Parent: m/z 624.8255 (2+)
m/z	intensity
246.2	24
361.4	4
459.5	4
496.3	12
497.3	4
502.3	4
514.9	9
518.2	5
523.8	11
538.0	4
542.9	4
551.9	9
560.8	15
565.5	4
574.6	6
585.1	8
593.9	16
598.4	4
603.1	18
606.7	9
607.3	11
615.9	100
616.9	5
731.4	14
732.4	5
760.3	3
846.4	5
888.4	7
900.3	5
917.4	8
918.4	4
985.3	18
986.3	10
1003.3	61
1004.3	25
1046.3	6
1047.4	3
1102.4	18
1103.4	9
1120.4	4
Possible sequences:
1. TTEADKNKDVK: 0.99
Modifications: none; Formula: C51H89N15O21; Theoretical neutral mass: 1247.6357 Da; Precursor mass error: +0.6 ppm; Matched intensity: 77%; Backbone bonds with an ion: 9 of 10; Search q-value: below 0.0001; Residues whose order the peaks leave open: none
Marked peaks: 246.2 y2, 459.5 y8^2+, 514.9 y9-H2O^2+, 518.2 b5, 523.8 y9^2+, 551.9 b10^2+, 585.1 y5-H2O, 603.1 y5, 615.9 p-H2O^2+, 731.4 y6, 732.4 y6 M+1, 760.3 b7, 846.4 y7, 888.4 b8, 900.3 y8-NH3, 917.4 y8, 918.4 y8 M+1, 985.3 b9-H2O, 1003.3 b9, 1004.3 b9 M+1, 1046.3 y9, 1047.4 y9 M+1, 1102.4 b10, 1103.4 b10 M+1

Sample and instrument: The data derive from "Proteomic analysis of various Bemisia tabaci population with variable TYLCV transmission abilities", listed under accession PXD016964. The sample comes from Bemisia tabaci. Sample conditions: material: whole adult insects; medium: cotton seedlings. Protease: trypsin. Acquisition was done on LTQ Orbitrap Velos. MS2 resolution: low (0.5 m/z tolerance).